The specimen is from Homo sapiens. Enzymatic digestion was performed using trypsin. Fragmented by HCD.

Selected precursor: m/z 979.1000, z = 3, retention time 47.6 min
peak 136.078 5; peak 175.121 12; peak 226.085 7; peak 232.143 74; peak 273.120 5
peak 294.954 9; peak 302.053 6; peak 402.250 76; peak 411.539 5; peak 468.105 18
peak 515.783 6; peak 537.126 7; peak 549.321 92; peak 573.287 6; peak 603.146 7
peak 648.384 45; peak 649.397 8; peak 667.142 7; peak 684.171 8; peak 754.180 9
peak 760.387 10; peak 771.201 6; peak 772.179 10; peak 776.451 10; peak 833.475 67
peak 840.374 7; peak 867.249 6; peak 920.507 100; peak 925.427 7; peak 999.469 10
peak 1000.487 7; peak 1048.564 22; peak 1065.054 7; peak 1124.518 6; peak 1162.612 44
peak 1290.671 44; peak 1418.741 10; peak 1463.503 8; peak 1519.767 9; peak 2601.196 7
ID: [Acetyl]-C[Carbamidomethyl]DNSSMSLQMGYTQGANQSGQVFGLGR (0.90)
Modified residues: acetylation on the N-terminus and carbamidomethylation on C1
Calculated mass: 2934.2695 Da
Precursor mass error: +3.0 ppm
Intensity explained: 79%
Stretches of unproven order: C1-Y12, G15-A16, G24-L25
Ion assignments: Imm-Y = 136.078, y1 = 175.121, y2 = 232.143, internal-QSG = 273.120, y4 = 402.250, y10-H2O²⁺ = 515.783, y5 = 549.321, y11-NH3²⁺ = 573.287, y6 = 648.384, y15²⁺ = 760.387, y7 = 776.451, y8 = 833.475, y9 = 920.507, y10 = 1048.564, y11 = 1162.612, y13 = 1290.671, y14 = 1418.741, y15 = 1519.767, y25-NH3 = 2601.196